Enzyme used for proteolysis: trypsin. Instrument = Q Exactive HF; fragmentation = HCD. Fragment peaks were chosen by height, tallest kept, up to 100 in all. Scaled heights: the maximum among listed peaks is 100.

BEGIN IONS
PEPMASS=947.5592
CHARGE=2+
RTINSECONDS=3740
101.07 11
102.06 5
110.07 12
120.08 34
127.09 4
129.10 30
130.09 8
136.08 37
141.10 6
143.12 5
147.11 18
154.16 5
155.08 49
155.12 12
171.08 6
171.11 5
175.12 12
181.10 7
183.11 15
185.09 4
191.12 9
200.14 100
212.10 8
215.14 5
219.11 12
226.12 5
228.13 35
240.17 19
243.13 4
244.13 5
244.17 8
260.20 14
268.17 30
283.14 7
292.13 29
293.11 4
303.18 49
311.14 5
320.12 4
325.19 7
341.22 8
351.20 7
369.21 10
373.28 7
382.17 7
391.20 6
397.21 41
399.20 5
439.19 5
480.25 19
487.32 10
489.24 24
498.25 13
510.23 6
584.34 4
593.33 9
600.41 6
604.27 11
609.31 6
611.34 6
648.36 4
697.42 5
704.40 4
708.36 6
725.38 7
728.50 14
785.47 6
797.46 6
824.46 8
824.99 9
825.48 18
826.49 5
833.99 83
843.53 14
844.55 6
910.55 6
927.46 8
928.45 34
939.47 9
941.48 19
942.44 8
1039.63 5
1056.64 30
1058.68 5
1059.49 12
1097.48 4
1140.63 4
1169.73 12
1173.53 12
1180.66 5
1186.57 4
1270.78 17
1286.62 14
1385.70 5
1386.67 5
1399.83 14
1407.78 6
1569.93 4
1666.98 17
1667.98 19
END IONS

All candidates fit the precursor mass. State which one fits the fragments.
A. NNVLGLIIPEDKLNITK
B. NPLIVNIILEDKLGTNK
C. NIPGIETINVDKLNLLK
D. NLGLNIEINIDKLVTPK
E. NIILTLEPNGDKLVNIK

C fits best. Matched b and y ions: 1 for A, 5 for B, 20 for C, 5 for D and 6 for E.

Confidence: 99%
Labelled peaks: 102.06 immonium E, 129.10 y1-H2O, 130.09 y1-NH3, 147.11 y1, 200.14 a2, 228.13 b2, 260.20 y2, 268.17 internal IPG, 325.19 b3, 341.22 internal LNL, 373.28 y3, 397.21 internal PGIE, 487.32 y4, 498.25 internal PGIET, 600.41 y5, 611.34 internal PGIETI, 704.40 b13++, 708.36 b7-NH3, 725.38 b7, 728.50 y6, 785.47 y14++, 824.99 y15-H2O++, 825.48 y15-NH3++, 826.49 y7-NH3, 833.99 y15++, 843.53 y7, 1039.63 y9-NH3, 1056.64 y9, 1169.73 y10, 1270.78 y11, 1399.83 y12, 1407.78 b13, 1569.93 y14, 1666.98 y15, 1667.98 y15 M+1